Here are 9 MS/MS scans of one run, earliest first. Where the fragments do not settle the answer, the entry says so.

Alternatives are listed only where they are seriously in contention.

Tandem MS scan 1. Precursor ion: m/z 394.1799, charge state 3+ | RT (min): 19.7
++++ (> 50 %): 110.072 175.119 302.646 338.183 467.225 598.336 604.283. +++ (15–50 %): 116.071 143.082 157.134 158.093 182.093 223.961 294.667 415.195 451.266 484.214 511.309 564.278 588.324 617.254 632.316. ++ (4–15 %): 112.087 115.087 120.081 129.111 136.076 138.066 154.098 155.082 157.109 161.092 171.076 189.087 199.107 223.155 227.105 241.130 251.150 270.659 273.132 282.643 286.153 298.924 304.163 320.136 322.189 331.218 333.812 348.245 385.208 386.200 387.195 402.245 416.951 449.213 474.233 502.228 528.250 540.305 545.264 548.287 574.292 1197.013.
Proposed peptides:
  REESDPEYR	99%
Modifications: none; Precursor error: +1.9 ppm; Explained intensity: 35%; Protein match: WD repeat-containing protein 7 (WDR7, Q9Y4E6); Observed mass: 1179.518 Da; Order not fixed by the main ion series: R1-E2
Ion assignments:
112.087 imm R-NH3
136.076 imm Y
157.109 y1-H2O
158.093 y1-NH3
175.119 y1
282.643 y4^2
286.153 b2
338.183 y2
387.195 a3
415.195 b3
449.213 y3-H2O
467.225 y3
474.233 a4
484.214 b4-H2O
502.228 b4
564.278 y4
617.254 b5

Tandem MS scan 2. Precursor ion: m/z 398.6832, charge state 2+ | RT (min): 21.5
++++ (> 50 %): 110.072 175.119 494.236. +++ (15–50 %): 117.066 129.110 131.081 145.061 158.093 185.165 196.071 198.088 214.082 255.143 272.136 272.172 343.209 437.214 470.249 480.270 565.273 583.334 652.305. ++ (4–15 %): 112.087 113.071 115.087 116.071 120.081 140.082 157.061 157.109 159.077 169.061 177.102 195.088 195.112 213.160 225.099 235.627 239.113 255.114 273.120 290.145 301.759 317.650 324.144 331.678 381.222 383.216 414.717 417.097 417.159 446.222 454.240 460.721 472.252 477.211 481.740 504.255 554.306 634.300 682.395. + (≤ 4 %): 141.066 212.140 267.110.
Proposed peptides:
  GSSAGFDR	95%
Modifications: none; Precursor error: +0.9 ppm; Explained intensity: 49%; Protein match: Proteasome subunit alpha type-6 (PSMA6, P60900); Observed mass: 795.352 Da; Order not fixed by the main ion series: G1-S2
Ion assignments:
112.087 imm R-NH3
117.066 a2
120.081 imm F
131.081 int(SA-CO)
141.066 int(SA-H2O)
145.061 b2
157.109 y1-H2O
158.093 y1-NH3
159.077 int(SA)
175.119 y1
214.082 b3-H2O
272.136 y2-H2O
273.120 y2-NH3
290.145 y2
317.650 y6-H2O^2
437.214 y3
477.211 y4-NH3
494.236 y4
565.273 y5
634.300 y6-H2O
652.305 y6

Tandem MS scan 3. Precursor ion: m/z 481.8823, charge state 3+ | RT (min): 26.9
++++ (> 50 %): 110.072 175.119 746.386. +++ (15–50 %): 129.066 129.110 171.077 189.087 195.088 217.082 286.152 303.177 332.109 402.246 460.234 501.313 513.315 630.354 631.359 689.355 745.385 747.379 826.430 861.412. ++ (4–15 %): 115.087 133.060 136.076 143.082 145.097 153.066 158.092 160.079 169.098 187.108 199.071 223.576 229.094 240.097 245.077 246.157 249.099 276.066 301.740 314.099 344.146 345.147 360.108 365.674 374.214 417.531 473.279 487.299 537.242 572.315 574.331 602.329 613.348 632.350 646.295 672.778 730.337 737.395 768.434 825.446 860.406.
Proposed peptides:
  VDC[Carbamidomethyl]DQHSDIAQR	99%
Modifications: carbamidomethylation on C3; Precursor error: +2.9 ppm; Explained intensity: 22%; Protein match: Endoplasmic reticulum resident protein 44 (ERP44, Q9BS26); Observed mass: 1442.625 Da; Order not fixed by the main ion series: D2-Q5
Ion assignments:
110.072 imm H
158.092 y1-NH3
175.119 y1
187.108 a2
286.152 y2-NH3
303.177 y2
374.214 y3
487.299 y4
602.329 y5
672.778 y11^2
689.355 y6
826.430 y7

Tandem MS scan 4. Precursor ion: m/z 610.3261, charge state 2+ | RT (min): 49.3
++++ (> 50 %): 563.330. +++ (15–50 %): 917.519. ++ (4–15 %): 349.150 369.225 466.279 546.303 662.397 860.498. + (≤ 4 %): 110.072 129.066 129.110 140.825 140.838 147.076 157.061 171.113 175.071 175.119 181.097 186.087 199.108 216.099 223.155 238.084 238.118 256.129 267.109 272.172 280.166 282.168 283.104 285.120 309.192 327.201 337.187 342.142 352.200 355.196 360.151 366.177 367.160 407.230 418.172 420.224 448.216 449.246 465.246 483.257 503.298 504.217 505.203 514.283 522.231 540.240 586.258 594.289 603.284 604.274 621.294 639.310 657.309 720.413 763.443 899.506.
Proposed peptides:
  SSQGPTVPPPPR	99%
Modifications: none; Precursor error: +1.6 ppm; Explained intensity: 76%; Protein match: Transmembrane protein 163 (TMEM163, Q8TC26); Observed mass: 1218.638 Da; Order not fixed by the main ion series: none
Ion assignments:
147.076 a2
157.061 b2-H2O
171.113 int(PT-CO)
175.071 b2
175.119 y1
181.097 int(PT-H2O)
186.087 int(QG)
199.108 int(PT)
216.099 int(SQ)
238.118 int(GPT-H2O)
256.129 int(GPT)
272.172 y2
285.120 b3-H2O
342.142 b4-H2O
352.200 y3-NH3
355.196 int(GPTV)
360.151 b4
369.225 y3
449.246 y4-NH3
466.279 y4
514.283 y10-H2O^2
540.240 b6-H2O
546.303 y5-NH3
563.330 y5
639.310 b7-H2O
662.397 y6
763.443 y7
860.498 y8
899.506 y9-H2O
917.519 y9

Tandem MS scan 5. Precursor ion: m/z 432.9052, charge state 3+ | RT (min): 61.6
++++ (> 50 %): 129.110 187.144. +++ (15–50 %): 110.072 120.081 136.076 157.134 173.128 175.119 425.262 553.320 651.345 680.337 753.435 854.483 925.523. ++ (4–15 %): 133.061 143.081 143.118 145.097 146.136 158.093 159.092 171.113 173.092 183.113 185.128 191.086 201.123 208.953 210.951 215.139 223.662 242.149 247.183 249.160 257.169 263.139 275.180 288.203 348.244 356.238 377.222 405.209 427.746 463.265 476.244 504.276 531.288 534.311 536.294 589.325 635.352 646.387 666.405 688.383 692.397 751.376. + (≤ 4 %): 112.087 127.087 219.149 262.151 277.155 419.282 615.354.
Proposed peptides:
  IAFQYGITDLR	50%
  none of these	50%
Observed mass: 1295.694 Da
Ion assignments:
112.087 imm R-NH3
120.081 imm F
136.076 imm Y
157.134 a2
158.093 y1-NH3
175.119 y1
185.128 b2
288.203 y2
504.276 y4
680.337 b6

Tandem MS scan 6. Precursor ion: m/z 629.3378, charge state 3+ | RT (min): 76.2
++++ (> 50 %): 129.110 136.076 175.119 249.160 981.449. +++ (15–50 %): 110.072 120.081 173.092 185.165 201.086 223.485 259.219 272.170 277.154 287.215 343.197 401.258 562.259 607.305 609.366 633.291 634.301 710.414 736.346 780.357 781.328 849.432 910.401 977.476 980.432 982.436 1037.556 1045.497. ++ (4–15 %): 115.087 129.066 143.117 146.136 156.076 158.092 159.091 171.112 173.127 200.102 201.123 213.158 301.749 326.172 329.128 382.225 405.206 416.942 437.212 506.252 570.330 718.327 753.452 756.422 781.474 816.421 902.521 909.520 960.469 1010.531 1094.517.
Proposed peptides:
  IREPLTAQQLETTTER	99%
Modifications: none; Precursor error: +0.6 ppm; Explained intensity: 24%; Protein match: Coiled-coil and C2 domain-containing protein 1A (CC2D1A, Q6P1N0); Observed mass: 1884.992 Da; Order not fixed by the main ion series: I1-L5, A7-Q8, T14-E15
Ion assignments:
158.092 y1-NH3
175.119 y1
382.225 b7-H2O^2
405.206 y3
506.252 y4
607.305 y5
609.366 b5
710.414 b6
718.327 y6-H2O
736.346 y6
849.432 y7
909.520 b8
960.469 y8-NH3
977.476 y8
1037.556 b9

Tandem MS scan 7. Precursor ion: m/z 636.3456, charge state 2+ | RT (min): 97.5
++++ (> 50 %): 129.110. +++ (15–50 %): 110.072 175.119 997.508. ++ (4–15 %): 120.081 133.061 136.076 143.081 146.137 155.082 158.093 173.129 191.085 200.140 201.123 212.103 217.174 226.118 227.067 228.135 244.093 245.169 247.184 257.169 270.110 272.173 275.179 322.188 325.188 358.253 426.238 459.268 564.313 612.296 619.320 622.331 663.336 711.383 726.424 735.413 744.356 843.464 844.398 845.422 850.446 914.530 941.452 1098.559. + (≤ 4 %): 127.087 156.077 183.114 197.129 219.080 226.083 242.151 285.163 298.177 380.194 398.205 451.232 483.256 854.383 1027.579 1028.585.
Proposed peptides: unknown
Observed mass: 1270.677 Da

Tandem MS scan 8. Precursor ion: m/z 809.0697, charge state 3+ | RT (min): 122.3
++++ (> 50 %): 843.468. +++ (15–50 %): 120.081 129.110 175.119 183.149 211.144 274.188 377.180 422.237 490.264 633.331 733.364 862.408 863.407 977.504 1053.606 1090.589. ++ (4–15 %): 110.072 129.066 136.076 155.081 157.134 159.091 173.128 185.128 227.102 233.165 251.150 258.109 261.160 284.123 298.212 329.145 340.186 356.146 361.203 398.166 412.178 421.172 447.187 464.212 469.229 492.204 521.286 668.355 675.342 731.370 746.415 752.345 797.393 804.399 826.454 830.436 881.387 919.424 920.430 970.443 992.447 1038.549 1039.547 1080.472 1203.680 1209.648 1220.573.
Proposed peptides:
  GAEYAPLEEGPEEPLPLGNTSVR	90%
Modifications: none; Precursor error: +2.6 ppm; Explained intensity: 37%; Protein match: Probable proton-coupled zinc antiporter SLC30A3 (SLC30A3, Q99726); Observed mass: 2424.187 Da; Order not fixed by the main ion series: G1-A2, P6-E13, P14-L15, G18-S21
Ion assignments:
129.066 b2
136.076 imm Y
175.119 y1
258.109 b3
274.188 y2
284.123 int(EGP)
340.186 int(PLE)
356.146 int(PEE)
421.172 b4
422.237 y8^2
464.212 a5
469.229 int(PLEE)
492.204 b5
633.331 y6
746.415 y7
843.468 y8
1053.606 y10
Probable second peptide in the scan: VNDSILFVNEVDVR, 2+, precursor 809.93. Ions: b3 329.145, y6 731.370, y7 830.436, y8 977.504, y9 1090.589, y10 1203.680

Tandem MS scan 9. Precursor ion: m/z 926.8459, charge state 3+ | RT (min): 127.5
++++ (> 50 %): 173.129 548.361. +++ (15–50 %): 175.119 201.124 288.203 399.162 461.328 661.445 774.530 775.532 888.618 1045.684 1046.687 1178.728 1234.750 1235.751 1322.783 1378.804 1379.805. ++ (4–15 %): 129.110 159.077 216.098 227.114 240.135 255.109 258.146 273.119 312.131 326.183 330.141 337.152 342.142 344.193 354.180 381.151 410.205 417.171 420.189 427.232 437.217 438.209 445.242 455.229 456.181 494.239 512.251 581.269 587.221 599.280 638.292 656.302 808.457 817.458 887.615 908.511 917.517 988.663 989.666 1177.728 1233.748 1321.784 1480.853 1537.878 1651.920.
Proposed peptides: unknown
Observed mass: 2777.516 Da

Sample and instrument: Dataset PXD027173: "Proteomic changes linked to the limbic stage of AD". Sampled organism(s): Homo sapiens. Postmortem brain regions affected in the limbic stage of Alzheimer's disease (Braak III-IV) were compared with control brains by global proteomics, acetylation stoichiometry and phosphoproteomics. The regions are total hippocampus, CA1, entorhinal cortex and perirhinal cortex. Only 7 runs are deposited here, all from Alzheimer's disease tissue, mostly phosphoproteome runs. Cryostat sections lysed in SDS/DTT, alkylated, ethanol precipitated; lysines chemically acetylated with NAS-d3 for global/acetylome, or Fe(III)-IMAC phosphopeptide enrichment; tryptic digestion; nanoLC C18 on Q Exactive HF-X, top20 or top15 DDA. Sample conditions: material: brain tissue, entorhinal cortex; clinical group: Alzheimer's disease (Braak stage III-IV); extract: NAS-d3 chemical acetylation, unenriched peptides (global proteome and acetylome). Protease for the digest: trypsin. The data were collected using HCD fragmentation.